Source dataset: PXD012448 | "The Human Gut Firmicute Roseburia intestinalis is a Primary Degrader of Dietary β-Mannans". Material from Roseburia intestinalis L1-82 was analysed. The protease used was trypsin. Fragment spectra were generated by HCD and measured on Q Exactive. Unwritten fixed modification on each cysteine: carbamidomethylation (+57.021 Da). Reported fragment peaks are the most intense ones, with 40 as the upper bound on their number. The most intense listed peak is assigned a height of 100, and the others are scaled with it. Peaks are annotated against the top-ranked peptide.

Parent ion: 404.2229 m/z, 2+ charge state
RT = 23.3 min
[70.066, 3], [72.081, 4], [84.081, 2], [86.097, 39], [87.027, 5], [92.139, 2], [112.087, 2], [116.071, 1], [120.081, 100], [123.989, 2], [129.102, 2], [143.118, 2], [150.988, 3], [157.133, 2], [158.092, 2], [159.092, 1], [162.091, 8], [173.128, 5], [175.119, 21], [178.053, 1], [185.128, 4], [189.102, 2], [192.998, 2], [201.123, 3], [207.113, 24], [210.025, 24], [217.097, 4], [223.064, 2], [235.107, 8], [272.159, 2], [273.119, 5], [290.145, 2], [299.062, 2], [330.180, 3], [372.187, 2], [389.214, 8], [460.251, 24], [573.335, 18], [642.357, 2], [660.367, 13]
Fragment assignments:
175.12 → y1 +R
290.15 → y2 +D
389.21 → y3 +V
460.25 → y4 +A
573.34 → y5 +L
660.37 → y6 +S
235.11 → b2 +FS
158.09 → y1-NH3
273.12 → y2-NH3
372.19 → y3-NH3
642.36 → y6-H2O
217.10 → b2-H2O
330.18 → b3-H2O
207.11 → a2
157.13 → int. LA-CO
173.13 → int. SL-CO
185.13 → int. LA
201.12 → int. SL
272.16 → int. SLA
72.08 → immonium V
86.10 → immonium L/I
112.09 → immonium R-NH3
120.08 → immonium F
Best match: FSLAVDR
Estimated probability: 0.99
Mods: none
Monoisotopic mass: 806.4287 Da
Mass error: +3.2 ppm
Bonds covered: 6 of 6
Protein: Single-stranded DNA-binding protein (ssb_2, C7G9B0)
Protein positions: 30-36
Taxon: Roseburia intestinalis
Order not shown by the fragments: none